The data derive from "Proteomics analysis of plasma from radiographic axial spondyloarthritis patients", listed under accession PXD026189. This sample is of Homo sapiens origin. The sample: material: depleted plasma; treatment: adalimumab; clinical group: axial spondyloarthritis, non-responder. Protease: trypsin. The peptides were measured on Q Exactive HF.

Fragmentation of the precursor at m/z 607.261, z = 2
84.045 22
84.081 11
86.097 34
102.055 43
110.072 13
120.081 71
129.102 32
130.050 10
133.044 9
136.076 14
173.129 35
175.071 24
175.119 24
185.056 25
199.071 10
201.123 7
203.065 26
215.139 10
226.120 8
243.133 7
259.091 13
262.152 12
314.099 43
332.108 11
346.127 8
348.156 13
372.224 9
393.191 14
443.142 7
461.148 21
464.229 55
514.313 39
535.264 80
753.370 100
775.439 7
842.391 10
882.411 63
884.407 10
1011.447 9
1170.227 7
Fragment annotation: 175.12 is y1 +R; 262.15 is y2 +S; 393.19 is y3 +M; 464.23 is y4 +A; 535.26 is y5 +A; 753.37 is y7 +FA; 882.41 is y8 +E; 1011.45 is y9 +E; 203.07 is b2 +N[+0.9840]S; 332.11 is b3 +E; 461.15 is b4 +E; 185.06 is b2-H2O; 314.10 is b3-H2O; 443.14 is b4-H2O; 175.07 is a2; 259.09 is internal EE; 348.16 is internal EFA; 84.05 is imm. E-H2O; 102.06 is imm. E; 120.08 is imm. F
Peptide: N[+0.9840]SEEFAAAMSR (confident)
Formula: C49H76N14O20S | Calculated mass: 1212.5081 Da | Intensity explained: 70% | Cleavages seen: 8 of 10 | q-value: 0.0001 | Organism: Homo sapiens | Measured neutral mass: 1212.507 Da | Stretches of unproven order: N1-S2, F5-A6